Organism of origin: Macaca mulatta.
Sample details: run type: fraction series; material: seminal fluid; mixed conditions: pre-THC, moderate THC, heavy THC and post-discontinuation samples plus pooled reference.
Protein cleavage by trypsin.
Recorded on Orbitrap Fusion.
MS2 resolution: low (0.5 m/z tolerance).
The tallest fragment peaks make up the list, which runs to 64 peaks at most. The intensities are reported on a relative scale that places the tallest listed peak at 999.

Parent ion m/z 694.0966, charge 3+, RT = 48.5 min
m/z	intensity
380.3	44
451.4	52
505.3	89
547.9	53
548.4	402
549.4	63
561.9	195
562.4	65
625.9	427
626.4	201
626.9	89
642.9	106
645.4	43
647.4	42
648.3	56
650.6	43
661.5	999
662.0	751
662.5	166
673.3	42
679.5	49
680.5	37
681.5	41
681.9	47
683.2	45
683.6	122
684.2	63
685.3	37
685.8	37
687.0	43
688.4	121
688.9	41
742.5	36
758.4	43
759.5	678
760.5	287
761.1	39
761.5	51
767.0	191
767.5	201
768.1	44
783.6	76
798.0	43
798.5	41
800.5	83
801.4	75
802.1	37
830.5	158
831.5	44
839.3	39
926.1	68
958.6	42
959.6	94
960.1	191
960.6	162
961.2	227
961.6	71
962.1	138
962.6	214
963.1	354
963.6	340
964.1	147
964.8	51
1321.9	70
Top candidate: [TMTpro]-GK[TMTpro]SQIQAPNPK[TMTpro] (99%)
Chemical formula: C74[13C]21H161N19[15N]6O25 | Theoretical neutral mass: 2079.2622 Da | Intensity explained: 44% | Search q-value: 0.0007
Assignments:
  451.4 y1
  548.4 y2
  759.5 y4
  380.3 y4^2
  830.5 y5
  958.6 y6
  505.3 b4^2
  561.9 b5^2
  625.9 b6^2
  1321.9 b7
  661.5 b7^2
  767.0 b9^2
  645.4 y3-17
  742.5 y4-17
  688.4 p-18^3
  549.4 y2 M+1
  760.5 y4 M+1
  831.5 y5 M+1